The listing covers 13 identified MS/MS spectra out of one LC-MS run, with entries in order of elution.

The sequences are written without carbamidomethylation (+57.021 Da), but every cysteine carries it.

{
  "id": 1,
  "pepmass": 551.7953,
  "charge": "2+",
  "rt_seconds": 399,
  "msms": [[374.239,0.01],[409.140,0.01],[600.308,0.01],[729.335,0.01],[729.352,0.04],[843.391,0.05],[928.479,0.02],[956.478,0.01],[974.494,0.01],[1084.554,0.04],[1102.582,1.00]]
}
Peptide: RVNETENLK (prob. 90%)
Intensity explained: 94%; Backbone bonds with an ion: 4 of 8
Peak identities: y3 at 374.239; b5 at 600.308; b6 at 729.352; b7 at 843.391; y8-18 at 928.479; b8 at 956.478; precursor at 1102.582

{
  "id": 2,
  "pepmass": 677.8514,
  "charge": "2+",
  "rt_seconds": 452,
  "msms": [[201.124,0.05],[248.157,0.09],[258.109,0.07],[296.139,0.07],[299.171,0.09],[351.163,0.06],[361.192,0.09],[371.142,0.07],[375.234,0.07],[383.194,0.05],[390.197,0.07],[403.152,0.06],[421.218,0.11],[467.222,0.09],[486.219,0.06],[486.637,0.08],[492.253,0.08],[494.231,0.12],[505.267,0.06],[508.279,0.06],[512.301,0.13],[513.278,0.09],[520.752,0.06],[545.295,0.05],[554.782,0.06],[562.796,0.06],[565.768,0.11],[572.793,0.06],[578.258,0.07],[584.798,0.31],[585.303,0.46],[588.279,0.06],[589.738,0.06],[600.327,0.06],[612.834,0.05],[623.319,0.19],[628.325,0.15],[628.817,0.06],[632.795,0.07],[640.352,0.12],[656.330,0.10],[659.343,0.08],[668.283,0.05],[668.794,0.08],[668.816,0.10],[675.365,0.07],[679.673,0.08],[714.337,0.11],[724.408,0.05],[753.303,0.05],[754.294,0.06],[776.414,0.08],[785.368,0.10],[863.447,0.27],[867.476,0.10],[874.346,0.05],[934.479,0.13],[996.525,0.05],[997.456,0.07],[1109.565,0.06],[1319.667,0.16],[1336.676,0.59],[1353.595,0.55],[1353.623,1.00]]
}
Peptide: VSPHASTAITENK (prob. 99%)
Intensity explained: 16%; Backbone bonds with an ion: 7 of 12
Peak identities: y3 at 390.197; b4 at 421.218; b5 at 492.253; y11^2 at 584.798; y12^2 at 628.325; y6 at 675.365; y7 at 776.414; y8 at 863.447; y9 at 934.479
Probable co-eluting peptide: EVQEQVQHTVR/2 at m/z 676.85, with y3 at 375.234; b4 at 486.219; y5 at 640.352; y7 at 867.476

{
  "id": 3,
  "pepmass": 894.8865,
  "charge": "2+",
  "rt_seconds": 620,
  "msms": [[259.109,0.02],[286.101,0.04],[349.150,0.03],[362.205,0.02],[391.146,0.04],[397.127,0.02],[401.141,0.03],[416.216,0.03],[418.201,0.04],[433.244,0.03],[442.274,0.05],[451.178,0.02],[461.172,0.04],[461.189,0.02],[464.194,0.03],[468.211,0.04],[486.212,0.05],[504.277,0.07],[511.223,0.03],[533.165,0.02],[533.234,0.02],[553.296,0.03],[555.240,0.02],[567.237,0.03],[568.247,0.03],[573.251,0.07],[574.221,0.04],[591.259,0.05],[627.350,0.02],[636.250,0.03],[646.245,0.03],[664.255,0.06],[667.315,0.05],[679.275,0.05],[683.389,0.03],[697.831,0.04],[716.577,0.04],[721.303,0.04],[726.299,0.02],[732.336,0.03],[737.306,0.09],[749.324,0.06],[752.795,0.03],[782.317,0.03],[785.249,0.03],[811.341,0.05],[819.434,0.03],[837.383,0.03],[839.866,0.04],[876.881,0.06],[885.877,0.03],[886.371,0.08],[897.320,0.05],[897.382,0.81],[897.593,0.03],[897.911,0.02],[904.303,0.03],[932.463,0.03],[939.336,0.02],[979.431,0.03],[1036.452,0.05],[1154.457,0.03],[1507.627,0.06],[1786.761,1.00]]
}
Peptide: SLDTSSYGNDNMAATNK (prob. 90%)
Intensity explained: 15%; Backbone bonds with an ion: 7 of 16
Peak identities: y3 at 362.205; y4-17 at 416.216; y4 at 433.244; b5-18 at 486.212; y5 at 504.277; b6-18 at 573.251; b6 at 591.259; y7-17 at 732.336; y14^2 at 737.306; b8 at 811.341; precursor-18^2 at 885.877; precursor-17^2 at 886.371; b11 at 1154.457

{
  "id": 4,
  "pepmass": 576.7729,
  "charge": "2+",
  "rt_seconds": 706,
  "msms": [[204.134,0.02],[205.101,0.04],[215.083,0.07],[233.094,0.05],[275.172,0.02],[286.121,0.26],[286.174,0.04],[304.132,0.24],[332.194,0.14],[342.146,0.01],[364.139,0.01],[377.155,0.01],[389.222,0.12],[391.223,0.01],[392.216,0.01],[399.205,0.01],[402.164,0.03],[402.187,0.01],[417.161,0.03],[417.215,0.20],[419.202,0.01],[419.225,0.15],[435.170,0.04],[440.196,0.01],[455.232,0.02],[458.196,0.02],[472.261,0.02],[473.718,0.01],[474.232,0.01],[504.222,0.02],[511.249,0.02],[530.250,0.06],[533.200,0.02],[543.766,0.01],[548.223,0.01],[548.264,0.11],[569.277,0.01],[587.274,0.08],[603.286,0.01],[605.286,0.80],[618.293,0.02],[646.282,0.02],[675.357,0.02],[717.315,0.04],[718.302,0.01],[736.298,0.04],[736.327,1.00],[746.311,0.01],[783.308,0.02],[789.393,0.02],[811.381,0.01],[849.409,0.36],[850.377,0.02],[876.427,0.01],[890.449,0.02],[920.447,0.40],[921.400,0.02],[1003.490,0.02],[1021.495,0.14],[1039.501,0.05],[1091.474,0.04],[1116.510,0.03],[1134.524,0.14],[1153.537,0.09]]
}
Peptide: MTALMGESGAGK (prob. 99%)
Intensity explained: 81%; Backbone bonds with an ion: 10 of 11
Peak identities: y2 at 204.134; a2 at 205.101; b2-18 at 215.083; b2 at 233.094; y3 at 275.172; b3-18 at 286.121; int TAL at 286.174; b3 at 304.132; y4 at 332.194; a4 at 389.222; b4-18 at 399.205; b4 at 417.215; y5 at 419.225; y11^2 at 511.249; b5-18 at 530.250; b5 at 548.264; b6-18 at 587.274; b6 at 605.286; y8 at 736.327; y9 at 849.409; y10 at 920.447; y11-18 at 1003.490; y11 at 1021.495

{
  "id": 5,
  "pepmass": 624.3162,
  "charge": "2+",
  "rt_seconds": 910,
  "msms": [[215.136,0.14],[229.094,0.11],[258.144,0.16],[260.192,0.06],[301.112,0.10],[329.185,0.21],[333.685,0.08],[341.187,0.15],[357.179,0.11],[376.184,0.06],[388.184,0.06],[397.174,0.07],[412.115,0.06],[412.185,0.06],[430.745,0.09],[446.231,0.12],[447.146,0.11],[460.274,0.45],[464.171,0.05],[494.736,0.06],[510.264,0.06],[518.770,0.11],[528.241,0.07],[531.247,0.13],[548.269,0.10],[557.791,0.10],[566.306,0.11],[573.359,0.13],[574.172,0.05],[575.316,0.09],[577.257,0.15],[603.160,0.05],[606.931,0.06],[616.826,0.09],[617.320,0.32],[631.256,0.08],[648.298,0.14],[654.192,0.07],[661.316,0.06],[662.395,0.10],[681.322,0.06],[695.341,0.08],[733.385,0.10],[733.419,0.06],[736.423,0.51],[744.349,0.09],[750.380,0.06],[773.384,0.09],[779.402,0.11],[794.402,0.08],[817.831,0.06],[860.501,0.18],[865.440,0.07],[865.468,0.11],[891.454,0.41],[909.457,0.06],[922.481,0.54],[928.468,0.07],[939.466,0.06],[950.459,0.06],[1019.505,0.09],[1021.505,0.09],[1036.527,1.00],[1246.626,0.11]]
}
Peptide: GGIEPVFATDNK (prob. 90%)
Intensity explained: 15%; Backbone bonds with an ion: 5 of 11
Peak identities: a4 at 329.185; b4 at 357.179; y3 at 376.184; y8^2 at 446.231; y5-17 at 531.247; y5 at 548.269; y6 at 695.341; y7 at 794.402; y8 at 891.454

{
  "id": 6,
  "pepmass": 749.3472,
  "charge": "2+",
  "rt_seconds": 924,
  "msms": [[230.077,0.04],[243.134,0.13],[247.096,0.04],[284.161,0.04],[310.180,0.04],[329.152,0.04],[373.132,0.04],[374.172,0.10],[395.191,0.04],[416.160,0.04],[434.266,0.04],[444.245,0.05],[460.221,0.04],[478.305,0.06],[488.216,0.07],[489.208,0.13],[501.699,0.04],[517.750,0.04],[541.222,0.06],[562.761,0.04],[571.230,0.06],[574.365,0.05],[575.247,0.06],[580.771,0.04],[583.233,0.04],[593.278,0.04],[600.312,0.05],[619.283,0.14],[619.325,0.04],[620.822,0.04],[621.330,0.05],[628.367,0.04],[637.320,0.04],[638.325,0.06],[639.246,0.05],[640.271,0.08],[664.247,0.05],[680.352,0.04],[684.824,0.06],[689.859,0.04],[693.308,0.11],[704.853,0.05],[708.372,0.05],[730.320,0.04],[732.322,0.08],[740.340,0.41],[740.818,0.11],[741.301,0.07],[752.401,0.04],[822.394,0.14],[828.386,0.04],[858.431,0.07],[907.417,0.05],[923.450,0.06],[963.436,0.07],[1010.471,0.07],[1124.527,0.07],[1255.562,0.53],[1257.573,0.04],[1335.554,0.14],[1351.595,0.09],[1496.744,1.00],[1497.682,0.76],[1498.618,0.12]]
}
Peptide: LEMNSTNDDFAIK (prob. 99%)
Intensity explained: 43%; Backbone bonds with an ion: 7 of 12
Peak identities: b2 at 243.134; b3 at 374.172; a4 at 460.221; y4 at 478.305; b4 at 488.216; y10^2 at 562.761; b5 at 575.247; y11-18^2 at 619.283; precursor-18^2 at 740.340; y7 at 822.394; y8 at 923.450; y9 at 1010.471; y10 at 1124.527; y11 at 1255.562; b12 at 1351.595; precursor at 1497.682

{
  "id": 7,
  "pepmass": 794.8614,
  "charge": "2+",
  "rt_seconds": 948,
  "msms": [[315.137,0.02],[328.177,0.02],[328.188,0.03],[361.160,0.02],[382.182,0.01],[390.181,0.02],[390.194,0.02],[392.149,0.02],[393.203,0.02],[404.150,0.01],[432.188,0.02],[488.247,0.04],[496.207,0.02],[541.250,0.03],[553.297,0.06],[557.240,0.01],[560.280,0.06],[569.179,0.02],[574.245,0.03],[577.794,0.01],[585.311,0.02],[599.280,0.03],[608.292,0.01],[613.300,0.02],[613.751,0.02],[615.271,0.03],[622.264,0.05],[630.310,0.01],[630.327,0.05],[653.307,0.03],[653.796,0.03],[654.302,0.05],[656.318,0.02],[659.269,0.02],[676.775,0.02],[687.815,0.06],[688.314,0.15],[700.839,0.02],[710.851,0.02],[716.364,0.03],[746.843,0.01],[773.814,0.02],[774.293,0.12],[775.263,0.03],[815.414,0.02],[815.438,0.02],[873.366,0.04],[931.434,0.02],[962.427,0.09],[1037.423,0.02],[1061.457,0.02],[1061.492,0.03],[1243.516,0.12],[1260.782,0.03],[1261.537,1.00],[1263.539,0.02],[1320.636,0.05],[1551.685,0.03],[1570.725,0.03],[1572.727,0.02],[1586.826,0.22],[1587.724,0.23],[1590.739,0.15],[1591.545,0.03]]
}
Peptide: VDLPQYVDYDSM(ox)K (prob. 99%)
Intensity explained: 46%; Backbone bonds with an ion: 7 of 12
Peak identities: b3 at 328.188; int PQYV at 488.247; y4 at 496.207; b5 at 553.297; y10-18^2 at 622.264; y5 at 659.269; y11^2 at 687.815; b6 at 716.364; y6 at 774.293; b7 at 815.438; y7 at 873.366; y10-18 at 1243.516; y10 at 1261.537

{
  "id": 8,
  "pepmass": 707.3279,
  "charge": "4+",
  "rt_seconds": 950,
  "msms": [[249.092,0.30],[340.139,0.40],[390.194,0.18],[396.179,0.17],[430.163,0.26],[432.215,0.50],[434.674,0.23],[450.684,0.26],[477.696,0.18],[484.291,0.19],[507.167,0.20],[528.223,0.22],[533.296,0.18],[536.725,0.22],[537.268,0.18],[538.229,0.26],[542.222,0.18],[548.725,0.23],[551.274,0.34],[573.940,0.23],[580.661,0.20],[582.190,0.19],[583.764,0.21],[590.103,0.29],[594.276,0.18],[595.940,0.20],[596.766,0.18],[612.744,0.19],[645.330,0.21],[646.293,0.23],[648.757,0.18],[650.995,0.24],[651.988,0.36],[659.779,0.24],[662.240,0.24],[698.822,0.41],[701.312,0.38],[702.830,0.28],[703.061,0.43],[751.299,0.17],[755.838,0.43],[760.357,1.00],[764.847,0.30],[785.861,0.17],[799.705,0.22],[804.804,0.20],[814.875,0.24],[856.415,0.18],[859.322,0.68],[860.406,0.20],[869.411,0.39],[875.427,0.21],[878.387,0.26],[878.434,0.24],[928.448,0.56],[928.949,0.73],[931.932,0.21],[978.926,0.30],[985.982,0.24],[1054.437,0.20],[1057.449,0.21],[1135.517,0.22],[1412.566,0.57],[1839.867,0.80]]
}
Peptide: AMHAM(ox)ANDLTIIQHETCLDNVEQR (prob. 85%); AM(ox)HAMANDLTIIQHETCLDNVEQR (prob. 5%)
The site of the modification is ambiguous.
Intensity explained: 34%; Backbone bonds with an ion: 8 of 23
Peak identities (first sequence): b3 at 340.139; y3 at 432.215; b9-17^2 at 477.696; b10-17^2 at 528.223; b10^2 at 536.725; y5 at 645.330; precursor-18^4 at 702.830; precursor-17^4 at 703.061; y12-18^2 at 755.838; y6 at 760.357; y12^2 at 764.847; y7-17 at 856.415; y14-17^2 at 869.411; y22^3 at 875.427; y15^2 at 928.448; y15^2 iso1 at 928.949; b10-18 at 1054.437

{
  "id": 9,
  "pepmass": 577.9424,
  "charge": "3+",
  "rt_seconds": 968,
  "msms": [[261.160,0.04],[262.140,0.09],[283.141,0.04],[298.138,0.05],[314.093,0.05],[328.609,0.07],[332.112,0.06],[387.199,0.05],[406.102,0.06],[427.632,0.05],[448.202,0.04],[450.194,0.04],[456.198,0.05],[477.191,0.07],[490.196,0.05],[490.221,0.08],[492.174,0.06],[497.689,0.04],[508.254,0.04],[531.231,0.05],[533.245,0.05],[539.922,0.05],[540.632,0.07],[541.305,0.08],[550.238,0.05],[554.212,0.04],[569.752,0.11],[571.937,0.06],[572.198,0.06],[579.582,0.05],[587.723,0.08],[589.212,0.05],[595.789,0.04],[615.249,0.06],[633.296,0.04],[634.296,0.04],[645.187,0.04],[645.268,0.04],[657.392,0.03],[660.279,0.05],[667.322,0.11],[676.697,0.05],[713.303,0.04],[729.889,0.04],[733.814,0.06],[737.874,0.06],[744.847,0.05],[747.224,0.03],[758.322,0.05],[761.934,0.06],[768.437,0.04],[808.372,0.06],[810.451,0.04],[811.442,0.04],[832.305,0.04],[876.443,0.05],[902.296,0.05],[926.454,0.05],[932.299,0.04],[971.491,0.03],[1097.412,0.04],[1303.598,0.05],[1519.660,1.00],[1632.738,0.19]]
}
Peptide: VISEDFDMKDEYLK (prob. 90%)
Intensity explained: 37%; Backbone bonds with an ion: 5 of 13
Peak identities: int DMKD at 490.196; b9^2 at 533.245; precursor-18^3 at 571.937; y5 at 667.322; y13-17^2 at 808.372; y7 at 926.454; y10 at 1303.598; y12 at 1519.660; y13 at 1632.738

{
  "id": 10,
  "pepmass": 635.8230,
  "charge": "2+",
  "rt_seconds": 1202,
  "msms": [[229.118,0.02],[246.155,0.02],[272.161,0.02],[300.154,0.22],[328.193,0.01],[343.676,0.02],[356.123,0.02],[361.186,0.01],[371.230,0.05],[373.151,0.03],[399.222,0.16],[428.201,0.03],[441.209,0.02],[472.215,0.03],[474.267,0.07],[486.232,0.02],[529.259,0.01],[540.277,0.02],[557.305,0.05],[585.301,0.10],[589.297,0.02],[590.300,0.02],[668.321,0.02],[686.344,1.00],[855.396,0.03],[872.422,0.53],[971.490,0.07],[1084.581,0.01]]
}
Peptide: ADIVWPDLDAR (prob. 99%)
Intensity explained: 92%; Backbone bonds with an ion: 8 of 10
Peak identities: int DI at 229.118; y2 at 246.155; a3 at 272.161; b3 at 300.154; y6^2 at 343.676; y3 at 361.186; a4 at 371.230; b4 at 399.222; y7-17^2 at 428.201; y4 at 474.267; a5 at 557.305; b5 at 585.301; y5 at 589.297; y6 at 686.344; y7-17 at 855.396; y7 at 872.422; y8 at 971.490; y9 at 1084.581

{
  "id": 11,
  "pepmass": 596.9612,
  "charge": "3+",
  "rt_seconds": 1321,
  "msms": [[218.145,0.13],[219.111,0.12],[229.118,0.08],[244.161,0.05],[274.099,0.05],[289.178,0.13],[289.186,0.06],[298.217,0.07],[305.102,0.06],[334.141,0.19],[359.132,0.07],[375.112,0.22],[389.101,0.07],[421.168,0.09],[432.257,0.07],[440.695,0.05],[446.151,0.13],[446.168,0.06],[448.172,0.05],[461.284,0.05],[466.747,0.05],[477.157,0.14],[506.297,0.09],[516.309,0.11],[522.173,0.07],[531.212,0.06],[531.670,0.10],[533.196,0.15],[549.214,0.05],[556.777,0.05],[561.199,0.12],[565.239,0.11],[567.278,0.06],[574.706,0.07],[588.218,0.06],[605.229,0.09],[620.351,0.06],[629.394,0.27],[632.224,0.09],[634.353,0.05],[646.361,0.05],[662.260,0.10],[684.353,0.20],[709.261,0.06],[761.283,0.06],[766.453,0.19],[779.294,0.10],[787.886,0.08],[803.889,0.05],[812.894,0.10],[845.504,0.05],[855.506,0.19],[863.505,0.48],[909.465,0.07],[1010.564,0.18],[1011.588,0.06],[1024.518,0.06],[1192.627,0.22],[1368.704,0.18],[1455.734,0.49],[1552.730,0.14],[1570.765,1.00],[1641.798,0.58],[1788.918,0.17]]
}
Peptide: FADSGDWFPHLLNAAK (prob. 99%)
Intensity explained: 57%; Backbone bonds with an ion: 10 of 15
Peak identities: b2 at 219.111; int ADS at 274.099; y3 at 289.186; b3 at 334.141; int GDW at 359.132; int DSGD at 375.112; b4 at 421.168; y8^2 at 432.257; int SGDW at 446.168; int PHLL at 461.284; y5 at 516.309; y6 at 629.394; int PHLLNA at 646.361; b7-18 at 761.283; y7 at 766.453; b7 at 779.294; y8 at 863.505; y9 at 1010.564; y12 at 1368.704; y13 at 1455.734; y14-18 at 1552.730; y14 at 1570.765; y15 at 1641.798

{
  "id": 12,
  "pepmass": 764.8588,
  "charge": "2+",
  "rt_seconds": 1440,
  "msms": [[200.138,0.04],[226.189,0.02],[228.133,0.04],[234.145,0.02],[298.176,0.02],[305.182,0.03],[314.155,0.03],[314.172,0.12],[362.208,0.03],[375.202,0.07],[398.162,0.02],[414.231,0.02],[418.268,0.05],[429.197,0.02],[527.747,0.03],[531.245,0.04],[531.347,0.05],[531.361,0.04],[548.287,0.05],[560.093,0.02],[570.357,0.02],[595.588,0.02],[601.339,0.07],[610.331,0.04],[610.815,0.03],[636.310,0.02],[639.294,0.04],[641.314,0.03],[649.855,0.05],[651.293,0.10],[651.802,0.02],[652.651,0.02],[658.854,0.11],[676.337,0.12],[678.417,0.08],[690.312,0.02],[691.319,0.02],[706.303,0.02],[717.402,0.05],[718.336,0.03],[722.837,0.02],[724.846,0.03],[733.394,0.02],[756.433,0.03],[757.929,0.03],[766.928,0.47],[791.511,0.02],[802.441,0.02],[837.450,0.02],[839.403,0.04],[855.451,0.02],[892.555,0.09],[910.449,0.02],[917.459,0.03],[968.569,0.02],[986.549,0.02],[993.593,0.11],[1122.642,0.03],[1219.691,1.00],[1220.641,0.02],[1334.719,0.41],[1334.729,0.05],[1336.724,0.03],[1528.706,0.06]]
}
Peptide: NIFEDAYQEIMR (prob. 90%)
Intensity explained: 13%; Backbone bonds with an ion: 6 of 11
Peak identities: a2 at 200.138; b2 at 228.133; b3 at 375.202; y4 at 548.287; y10^2 at 651.293; y5 at 676.337; b6 at 690.312; y6 at 839.403; y7 at 910.449; precursor at 1528.706

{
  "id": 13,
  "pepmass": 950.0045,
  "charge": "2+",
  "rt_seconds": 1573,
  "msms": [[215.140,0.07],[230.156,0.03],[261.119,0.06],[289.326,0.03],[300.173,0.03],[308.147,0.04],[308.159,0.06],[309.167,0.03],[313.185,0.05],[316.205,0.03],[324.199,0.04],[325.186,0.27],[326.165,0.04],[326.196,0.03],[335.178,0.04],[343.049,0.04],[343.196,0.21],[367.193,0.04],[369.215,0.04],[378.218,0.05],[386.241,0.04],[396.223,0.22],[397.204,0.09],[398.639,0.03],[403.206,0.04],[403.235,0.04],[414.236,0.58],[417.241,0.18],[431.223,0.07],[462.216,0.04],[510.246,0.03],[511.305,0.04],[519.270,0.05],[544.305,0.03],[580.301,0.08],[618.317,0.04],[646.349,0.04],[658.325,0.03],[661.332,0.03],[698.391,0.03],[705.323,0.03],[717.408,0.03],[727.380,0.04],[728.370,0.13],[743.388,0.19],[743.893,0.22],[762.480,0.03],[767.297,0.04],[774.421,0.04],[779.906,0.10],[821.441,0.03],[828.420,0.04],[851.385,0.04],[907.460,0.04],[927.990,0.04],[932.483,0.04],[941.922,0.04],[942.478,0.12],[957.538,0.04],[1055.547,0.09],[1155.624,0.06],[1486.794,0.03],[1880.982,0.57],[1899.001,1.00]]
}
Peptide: QTLAPYAVLSQFYELR (prob. 90%)
Intensity explained: 61%; Backbone bonds with an ion: 7 of 15
Peak identities: b3-18 at 325.186; b3-17 at 326.165; b3 at 343.196; a4 at 386.241; b4-18 at 396.223; b4-17 at 397.204; b4 at 414.236; y3 at 417.241; y8-18^2 at 519.270; y4 at 580.301; y5 at 727.380; b7-17 at 728.370; y12^2 at 743.388; y12^2 iso1 at 743.893; y7 at 942.478; b9 at 957.538; y8 at 1055.547; b11-17 at 1155.624; precursor at 1899.001

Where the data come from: Material from Saccharomyces cerevisiae was analysed. Recorded for this sample: strain: BY4741; material: isolated vacuoles; genotype: vps35 deletion; time: stationary phase. Digested with trypsin. Data acquired on timsTOF Pro.